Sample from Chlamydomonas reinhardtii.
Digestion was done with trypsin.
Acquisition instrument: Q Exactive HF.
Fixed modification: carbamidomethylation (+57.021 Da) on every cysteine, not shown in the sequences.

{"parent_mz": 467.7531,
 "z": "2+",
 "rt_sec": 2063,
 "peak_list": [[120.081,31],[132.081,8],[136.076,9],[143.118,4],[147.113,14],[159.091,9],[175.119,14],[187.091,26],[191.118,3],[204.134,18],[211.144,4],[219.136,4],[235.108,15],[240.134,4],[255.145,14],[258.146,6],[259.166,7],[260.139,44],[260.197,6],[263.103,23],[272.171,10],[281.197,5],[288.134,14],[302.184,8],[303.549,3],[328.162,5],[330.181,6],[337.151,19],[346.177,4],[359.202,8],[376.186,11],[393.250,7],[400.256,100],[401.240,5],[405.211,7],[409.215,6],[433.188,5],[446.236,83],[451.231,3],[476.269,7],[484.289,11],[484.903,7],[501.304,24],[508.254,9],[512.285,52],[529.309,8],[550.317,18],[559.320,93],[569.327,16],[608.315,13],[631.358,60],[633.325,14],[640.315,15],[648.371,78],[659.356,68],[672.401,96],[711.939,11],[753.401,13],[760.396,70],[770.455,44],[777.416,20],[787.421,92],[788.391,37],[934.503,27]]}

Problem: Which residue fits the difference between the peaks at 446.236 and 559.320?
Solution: The gap comes to 113.084. The residue that fits is leucine or isoleucine (L/I), residue mass 113.084.

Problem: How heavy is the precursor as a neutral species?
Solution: The expression (m/z − 1.00728) × 2 evaluates to 933.492 Da.

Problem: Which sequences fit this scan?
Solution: FDLLSSPR (secure)

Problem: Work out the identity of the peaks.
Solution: 175.119 [y1 +R] | 272.171 [y2 +P] | 359.202 [y3 +S] | 446.236 [y4 +S] | 559.320 [y5 +L] | 672.401 [y6 +L] | 787.421 [y7 +D] | 263.103 [b2 +FD] | 376.186 [b3 +L] | 760.396 [b7] | 255.145 [y2-NH3] | 235.108 [a2] | 934.503 [precursor] | 401.240 [int LLSS] | 120.081 [imm(F)]

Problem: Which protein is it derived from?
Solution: Uncharacterized protein (CHLRE_17g721450v5, A0A2K3CQA5), residues 504 to 511.

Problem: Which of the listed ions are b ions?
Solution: b2, b3 and b7.